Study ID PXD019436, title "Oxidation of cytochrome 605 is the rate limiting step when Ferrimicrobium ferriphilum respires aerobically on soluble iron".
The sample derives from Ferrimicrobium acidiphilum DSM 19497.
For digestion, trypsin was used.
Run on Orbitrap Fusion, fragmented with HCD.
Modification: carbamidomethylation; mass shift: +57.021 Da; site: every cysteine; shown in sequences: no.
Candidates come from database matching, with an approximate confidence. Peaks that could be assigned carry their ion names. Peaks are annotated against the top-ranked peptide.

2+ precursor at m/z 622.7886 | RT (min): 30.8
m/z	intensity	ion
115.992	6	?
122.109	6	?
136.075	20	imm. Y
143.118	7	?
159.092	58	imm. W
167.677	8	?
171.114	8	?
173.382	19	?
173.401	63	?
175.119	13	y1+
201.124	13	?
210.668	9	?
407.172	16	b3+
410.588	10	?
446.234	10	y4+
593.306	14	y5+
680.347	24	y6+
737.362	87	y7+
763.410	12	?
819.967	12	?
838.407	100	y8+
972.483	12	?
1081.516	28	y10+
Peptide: YGWTGSFAEAR (0.99)
Mods: none | Elemental formula: C57H77N15O17 | Explained intensity: 67% | Bond coverage: 7 of 10 | Protein match: SPBc2 prophage-derived glycosyltransferase SunS (sunS1, A0A0D8FWE2) | Protein's organism: Ferrimicrobium acidiphilum | Measured neutral mass: 1243.563 Da | Residues whose order the peaks leave open: G2-W3, A8-A10